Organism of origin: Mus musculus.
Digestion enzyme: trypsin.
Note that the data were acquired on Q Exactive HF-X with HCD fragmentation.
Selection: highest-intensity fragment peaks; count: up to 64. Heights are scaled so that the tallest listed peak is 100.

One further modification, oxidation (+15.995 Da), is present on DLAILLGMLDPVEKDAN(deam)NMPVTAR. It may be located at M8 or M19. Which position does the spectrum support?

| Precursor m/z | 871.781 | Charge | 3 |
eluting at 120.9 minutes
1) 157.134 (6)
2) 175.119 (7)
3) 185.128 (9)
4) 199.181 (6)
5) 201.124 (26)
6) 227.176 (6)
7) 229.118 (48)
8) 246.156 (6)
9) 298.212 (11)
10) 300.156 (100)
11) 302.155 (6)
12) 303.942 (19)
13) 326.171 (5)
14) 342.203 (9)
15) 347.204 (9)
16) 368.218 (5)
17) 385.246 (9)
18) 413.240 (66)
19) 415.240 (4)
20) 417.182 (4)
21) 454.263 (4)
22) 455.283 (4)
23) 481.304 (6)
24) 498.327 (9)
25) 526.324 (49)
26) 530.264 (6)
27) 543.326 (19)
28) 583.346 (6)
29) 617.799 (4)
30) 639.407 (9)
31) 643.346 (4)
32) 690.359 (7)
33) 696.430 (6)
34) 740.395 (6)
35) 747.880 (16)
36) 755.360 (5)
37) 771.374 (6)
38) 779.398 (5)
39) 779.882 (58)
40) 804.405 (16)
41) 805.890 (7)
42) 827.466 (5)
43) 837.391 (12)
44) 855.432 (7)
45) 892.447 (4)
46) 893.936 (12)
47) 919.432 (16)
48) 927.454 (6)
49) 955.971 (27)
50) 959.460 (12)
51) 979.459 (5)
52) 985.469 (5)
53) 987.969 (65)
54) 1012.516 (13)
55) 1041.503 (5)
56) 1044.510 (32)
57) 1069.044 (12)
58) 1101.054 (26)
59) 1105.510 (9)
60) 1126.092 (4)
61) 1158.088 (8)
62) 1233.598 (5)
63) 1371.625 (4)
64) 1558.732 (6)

Assigned site M19: DLAILLGMLDPVEKDAN(deam)NM(ox)PVTAR. Compatible with y14(2+) at 779.882, y7 at 804.405 and y8 at 919.432: M19. Not compatible: M8.

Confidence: good, 95%
Ion assignments: 157.134 is int. LA-CO, 175.119 is y1, 185.128 is int. LA, 199.181 is int. IL-CO, 201.124 is a2, 227.176 is int. IL, 229.118 is b2, 246.156 is y2, 298.212 is int. LAI, 300.156 is b3, 302.155 is int. LGM, 326.171 is int. LDP, 347.204 is y3, 385.246 is a4, 413.240 is b4, 415.240 is int. LLGM, 417.182 is int. GMLD, 454.263 is int. PVEK, 498.327 is a5, 526.324 is b5, 543.326 is y5, 639.407 is b6, 690.359 is y6, 696.430 is b7, 747.880 is y14-CH4SO(2+), 771.374 is y14-NH3(2+), 779.882 is y14(2+), 804.405 is y7, 827.466 is b8, 837.391 is y15(2+), 855.432 is y8-CH4SO, 893.936 is y16(2+), 919.432 is y8, 927.454 is y17-CH4SO(2+), 955.971 is y18-CH4SO(2+), 959.460 is y17(2+), 979.459 is y18-NH3(2+), 987.969 is y18(2+), 1012.516 is y19-CH4SO(2+), 1041.503 is y10-CH4SO, 1044.510 is y19(2+), 1101.054 is y20(2+), 1233.598 is y11